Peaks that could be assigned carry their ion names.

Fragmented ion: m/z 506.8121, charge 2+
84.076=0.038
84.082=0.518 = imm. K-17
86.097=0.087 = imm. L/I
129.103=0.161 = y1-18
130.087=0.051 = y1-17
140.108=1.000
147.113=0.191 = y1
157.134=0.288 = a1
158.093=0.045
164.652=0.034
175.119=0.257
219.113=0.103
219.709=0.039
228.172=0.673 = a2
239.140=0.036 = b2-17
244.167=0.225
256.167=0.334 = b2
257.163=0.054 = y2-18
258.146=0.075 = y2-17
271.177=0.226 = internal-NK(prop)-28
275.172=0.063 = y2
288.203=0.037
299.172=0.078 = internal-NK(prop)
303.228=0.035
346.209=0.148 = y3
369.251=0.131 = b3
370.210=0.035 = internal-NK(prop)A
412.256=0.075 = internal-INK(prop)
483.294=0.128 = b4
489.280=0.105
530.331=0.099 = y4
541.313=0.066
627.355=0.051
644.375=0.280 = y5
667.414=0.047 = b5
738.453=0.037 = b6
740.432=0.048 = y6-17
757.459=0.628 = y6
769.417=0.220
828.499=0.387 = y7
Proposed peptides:
- (prop)-KAINK(prop)AQK: 0.45
- K(prop)AINK(prop)AQK: 0.45
From protein: Histone H2B type 1-M (H2BC14, Q99879)
Residues: 17-24

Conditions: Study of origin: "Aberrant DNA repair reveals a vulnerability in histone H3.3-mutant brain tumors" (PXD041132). Sample origin: Homo sapiens. Sample details: strain: U2OS; material: cells (histone gel bands from total extract). The peptides result from digestion with trypsin. Instrument = Q Exactive HF; fragmentation = HCD.